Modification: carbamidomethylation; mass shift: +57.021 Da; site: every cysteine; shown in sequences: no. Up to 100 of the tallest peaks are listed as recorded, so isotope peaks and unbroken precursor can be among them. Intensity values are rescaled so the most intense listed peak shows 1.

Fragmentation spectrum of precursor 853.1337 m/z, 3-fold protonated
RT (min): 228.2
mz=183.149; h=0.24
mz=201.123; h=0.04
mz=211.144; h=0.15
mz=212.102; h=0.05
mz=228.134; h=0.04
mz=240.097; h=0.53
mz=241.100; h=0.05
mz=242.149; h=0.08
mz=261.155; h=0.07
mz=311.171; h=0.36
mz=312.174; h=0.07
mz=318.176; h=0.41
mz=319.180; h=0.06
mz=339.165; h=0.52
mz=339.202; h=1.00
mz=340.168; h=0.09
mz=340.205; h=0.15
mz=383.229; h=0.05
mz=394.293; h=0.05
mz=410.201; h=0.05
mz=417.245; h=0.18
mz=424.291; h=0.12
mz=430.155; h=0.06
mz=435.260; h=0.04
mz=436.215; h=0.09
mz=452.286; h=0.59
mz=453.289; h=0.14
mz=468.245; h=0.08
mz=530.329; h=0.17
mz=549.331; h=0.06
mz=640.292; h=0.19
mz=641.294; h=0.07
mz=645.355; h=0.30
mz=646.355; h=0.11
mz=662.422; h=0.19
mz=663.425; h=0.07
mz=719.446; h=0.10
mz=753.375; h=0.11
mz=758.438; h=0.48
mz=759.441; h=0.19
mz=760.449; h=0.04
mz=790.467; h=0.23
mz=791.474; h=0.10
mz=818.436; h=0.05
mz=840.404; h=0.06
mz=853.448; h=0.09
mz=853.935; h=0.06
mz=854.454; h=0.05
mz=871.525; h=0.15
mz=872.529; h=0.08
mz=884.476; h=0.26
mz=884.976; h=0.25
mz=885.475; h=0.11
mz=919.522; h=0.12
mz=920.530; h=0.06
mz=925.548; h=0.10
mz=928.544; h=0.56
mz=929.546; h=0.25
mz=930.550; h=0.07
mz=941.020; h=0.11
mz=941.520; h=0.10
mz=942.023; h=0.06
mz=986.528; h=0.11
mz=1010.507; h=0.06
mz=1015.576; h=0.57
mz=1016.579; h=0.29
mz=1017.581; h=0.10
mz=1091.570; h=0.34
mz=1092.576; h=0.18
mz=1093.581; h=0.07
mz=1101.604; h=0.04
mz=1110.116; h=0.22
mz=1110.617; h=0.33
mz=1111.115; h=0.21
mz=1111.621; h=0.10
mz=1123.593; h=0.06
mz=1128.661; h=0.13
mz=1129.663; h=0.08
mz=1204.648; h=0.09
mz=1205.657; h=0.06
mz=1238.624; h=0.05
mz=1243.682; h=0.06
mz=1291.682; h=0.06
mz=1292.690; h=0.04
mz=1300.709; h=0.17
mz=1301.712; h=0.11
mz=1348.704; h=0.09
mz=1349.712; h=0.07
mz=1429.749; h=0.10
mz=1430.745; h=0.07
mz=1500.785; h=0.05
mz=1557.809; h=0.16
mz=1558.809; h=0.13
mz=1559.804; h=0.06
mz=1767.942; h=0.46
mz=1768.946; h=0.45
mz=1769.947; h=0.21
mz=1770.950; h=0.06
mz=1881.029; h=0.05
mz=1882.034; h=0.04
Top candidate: AN(-17.03)AVPIQLPIGAEGDLSGIIDLVGNK - moderate, 70%
Fragment ions: 183.149 int. PI-CO, 201.123 int. LS, 211.144 int. PI, 212.102 a3+, 240.097 b3+, 241.100 b3+ iso1, 242.149 int. IQ, 261.155 y2+, 311.171 a4+, 312.174 a4+ iso1, 318.176 y3+, 319.180 y3+ iso1, 339.165 b4+, 339.202 int. PIQ, 340.168 b4+ iso1, 340.205 int. PIQ iso1, 417.245 y4+, 436.215 b5+, 452.286 int. PIQL, 453.289 int. PIQL iso1, 468.245 int. PIGAE, 530.329 y5+, 645.355 y6+, 646.355 y6+ iso1, 662.422 int. PIQLPI, 663.425 int. PIQLPI iso1, 758.438 y7+, 759.441 y7+ iso1, 760.449 y7+ iso2, 871.525 y8+, 872.529 y8+ iso1, 884.476 y18++, 884.976 y18++ iso1, 885.475 y18++ iso2, 928.544 y9+, 929.546 y9+ iso1, 930.550 y9+ iso2, 941.020 y19++, 941.520 y19++ iso1, 942.023 y19++ iso2, 1015.576 y10+, 1016.579 y10+ iso1, 1017.581 y10+ iso2, 1101.604 y22-NH3++, 1110.116 y22++, 1110.617 y22++ iso1, 1111.115 y22++ iso2, 1111.621 y22++ iso3, 1128.661 y11+, 1129.663 y11+ iso1, 1243.682 y12+, 1300.709 y13+, 1301.712 y13+ iso1, 1500.785 y15+, 1557.809 y16+, 1558.809 y16+ iso1, 1559.804 y16+ iso2, 1767.942 y18+, 1768.946 y18+ iso1, 1769.947 y18+ iso2, 1770.950 y18+ iso3, 1881.029 y19+, 1882.034 y19+ iso1

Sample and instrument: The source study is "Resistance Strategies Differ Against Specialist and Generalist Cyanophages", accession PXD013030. Experimental condition: organism: Synechococcus; treatment: uninfected. The protease used was trypsin. The mass spectrometer used was Q Exactive, with HCD as the fragmentation method.